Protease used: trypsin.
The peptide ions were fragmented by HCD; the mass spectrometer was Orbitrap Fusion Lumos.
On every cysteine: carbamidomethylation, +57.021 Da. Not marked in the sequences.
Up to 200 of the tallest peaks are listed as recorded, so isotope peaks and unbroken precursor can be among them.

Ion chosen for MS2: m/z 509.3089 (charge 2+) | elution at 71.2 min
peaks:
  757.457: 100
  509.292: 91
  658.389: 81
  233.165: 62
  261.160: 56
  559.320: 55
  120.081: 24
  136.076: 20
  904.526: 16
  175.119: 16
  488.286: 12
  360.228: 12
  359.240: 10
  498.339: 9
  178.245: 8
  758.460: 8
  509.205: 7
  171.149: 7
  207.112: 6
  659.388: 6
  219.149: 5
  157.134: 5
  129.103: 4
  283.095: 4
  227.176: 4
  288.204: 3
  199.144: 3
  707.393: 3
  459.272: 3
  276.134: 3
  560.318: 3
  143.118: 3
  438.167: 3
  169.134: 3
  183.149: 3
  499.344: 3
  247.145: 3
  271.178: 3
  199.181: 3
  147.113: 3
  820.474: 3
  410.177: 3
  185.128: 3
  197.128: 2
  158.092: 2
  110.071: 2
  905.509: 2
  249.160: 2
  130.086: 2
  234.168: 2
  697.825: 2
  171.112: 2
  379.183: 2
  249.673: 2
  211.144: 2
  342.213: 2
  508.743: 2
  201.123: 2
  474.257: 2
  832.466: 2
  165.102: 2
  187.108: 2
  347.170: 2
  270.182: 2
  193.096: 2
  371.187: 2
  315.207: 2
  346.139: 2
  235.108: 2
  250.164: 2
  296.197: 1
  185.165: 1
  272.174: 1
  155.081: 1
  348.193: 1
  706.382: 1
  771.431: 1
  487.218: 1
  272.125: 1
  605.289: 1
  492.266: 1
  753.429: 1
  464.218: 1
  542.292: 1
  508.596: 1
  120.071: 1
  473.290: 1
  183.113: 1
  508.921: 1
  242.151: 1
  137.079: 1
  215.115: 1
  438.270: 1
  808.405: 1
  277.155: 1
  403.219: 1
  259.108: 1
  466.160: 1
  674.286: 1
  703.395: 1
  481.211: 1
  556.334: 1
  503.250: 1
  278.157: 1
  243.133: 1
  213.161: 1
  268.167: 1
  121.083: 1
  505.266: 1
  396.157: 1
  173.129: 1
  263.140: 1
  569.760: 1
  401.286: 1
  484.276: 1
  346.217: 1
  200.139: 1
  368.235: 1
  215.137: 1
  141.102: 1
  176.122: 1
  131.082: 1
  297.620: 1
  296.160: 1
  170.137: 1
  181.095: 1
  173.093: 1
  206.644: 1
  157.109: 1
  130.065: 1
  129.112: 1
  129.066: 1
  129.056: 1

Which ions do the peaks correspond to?
175.119 y1 +R; 288.204 y2 +L; 359.240 y3 +A; 488.286 y4 +E; 559.320 y5 +A; 658.389 y6 +V; 757.457 y7 +V; 904.526 y8 +F; 261.160 b2 +LF; 360.228 b3 +V; 157.109 y1-H2O; 158.092 y1-NH3; 271.178 y2-NH3; 542.292 y5-NH3; 233.165 a2; 143.118 int. VA-CO; 157.134 int. AL-CO; 171.112 int. VA; 171.149 int. VV-CO; 185.128 int. AL; 199.144 int. VV; 219.149 int. FV-CO; 247.145 int. FV; 270.182 int. VVA; 272.125 int. AEA; 120.081 immonium F; 129.112 immonium R; 121.083 immonium F M+1; 176.122 y1 M+1; 234.168 a2 M+1; 560.318 y5 M+1; 659.388 y6 M+1; 758.460 y7 M+1

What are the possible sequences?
{"LFVVAEALR": "almost certain, 99%"}

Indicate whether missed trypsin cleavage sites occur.
It has none.

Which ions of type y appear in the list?
y1, y2, y3, y4, y5, y6, y7 and y8.

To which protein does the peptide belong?
Carbamoyl phosphate synthase large chain (carB, Q2RK40), residues 422 to 430 (not unique: other genes encoding it, 2).